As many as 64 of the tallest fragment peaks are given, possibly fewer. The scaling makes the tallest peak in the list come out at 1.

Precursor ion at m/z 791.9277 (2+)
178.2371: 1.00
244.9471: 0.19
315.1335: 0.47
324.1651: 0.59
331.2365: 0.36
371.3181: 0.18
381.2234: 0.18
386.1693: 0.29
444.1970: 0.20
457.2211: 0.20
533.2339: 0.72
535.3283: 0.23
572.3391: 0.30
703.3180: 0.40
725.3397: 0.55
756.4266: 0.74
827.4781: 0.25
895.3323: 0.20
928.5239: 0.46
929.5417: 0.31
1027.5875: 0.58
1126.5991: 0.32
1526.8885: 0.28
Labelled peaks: y6 = 572.34, y8 = 756.43, y9 = 827.48, y10 = 928.52, y11 = 1027.59, b3 = 315.13, b4 = 386.17
Potential peptides:
1. ANEAAVVTAPSPVSAAK 0.90
Formula: C68H115N19O24 | Monoisotopic mass: 1581.8362 Da | Bond coverage: 7 of 16 | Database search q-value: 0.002 | Protein match: Uncharacterized protein (I4F81_009675, A0ACC3CA85) | Location: 397-413 | Precursor neutral mass: 1581.841 Da | Residues the ladder does not order: A1-E3, A5-V6, P10-S11, P12-K17

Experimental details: This sample is of Pyropia haitanensis origin. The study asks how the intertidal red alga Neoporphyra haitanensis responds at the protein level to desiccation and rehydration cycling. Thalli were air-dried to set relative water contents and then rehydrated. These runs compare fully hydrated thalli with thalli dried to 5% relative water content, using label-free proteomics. Freeze-dried thalli lysed in SDT buffer, acetone-precipitated, trypsin-digested, desalted; peptides fractionated and analysed by nano-LC (Easy-nLC 1200, PepMap C18) MS/MS on an Orbitrap Fusion Lumos; label-free quantification. The enzyme used for digestion was trypsin. How were the spectra acquired? On Orbitrap Fusion Lumos, using HCD.